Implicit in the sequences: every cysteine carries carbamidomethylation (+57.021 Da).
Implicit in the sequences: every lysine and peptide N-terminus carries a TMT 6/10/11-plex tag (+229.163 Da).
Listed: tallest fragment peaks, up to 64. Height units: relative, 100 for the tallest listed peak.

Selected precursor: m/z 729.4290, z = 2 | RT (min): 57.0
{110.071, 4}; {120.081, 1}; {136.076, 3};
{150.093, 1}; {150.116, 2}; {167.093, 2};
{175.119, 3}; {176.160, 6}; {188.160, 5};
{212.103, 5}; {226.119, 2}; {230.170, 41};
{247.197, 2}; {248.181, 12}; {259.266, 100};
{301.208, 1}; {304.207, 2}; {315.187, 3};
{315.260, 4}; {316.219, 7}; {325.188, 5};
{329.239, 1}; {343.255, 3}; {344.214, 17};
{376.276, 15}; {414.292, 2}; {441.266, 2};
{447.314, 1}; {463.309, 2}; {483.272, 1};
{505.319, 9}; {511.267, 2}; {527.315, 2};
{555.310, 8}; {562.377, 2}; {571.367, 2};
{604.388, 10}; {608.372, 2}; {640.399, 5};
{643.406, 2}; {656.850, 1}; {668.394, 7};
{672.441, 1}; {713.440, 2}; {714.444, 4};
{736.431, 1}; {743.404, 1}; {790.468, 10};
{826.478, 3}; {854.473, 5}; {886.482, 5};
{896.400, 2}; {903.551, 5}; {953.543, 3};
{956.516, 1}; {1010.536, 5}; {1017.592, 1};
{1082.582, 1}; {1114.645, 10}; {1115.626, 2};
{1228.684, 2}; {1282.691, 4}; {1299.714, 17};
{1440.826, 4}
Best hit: NPNLWVEK 99%
Modified residues: only the fixed ones
Elemental formula: C62[13C]8H110N14[15N]2O17
Cleavages seen: 7 of 7
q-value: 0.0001
Protein's organism: Bacillus subtilis
Neutral mass: 1456.843 Da
Stretches of unproven order: none
Peak assignments:
230.170  intact tag
316.219  a1
325.188  internal PNL
344.214  b1
376.276  y1
441.266  b2
505.319  y2
511.267  internal PNLW
527.315  a3
555.310  b3
604.388  y3
640.399  a4
668.394  b4
790.468  y4
826.478  a5
854.473  b5
903.551  y5
953.543  b6
1017.592  y6
1082.582  b7
1114.645  y7

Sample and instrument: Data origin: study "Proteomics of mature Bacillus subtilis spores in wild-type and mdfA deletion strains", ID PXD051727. This sample is of Bacillus subtilis PY79 origin. Conditions of this sample: strain: PY79; material: mature spores; extract: high pH reversed-phase peptide fraction; fraction: 5. Proteins were proteolysed with trypsin. MS instrument: Orbitrap Fusion.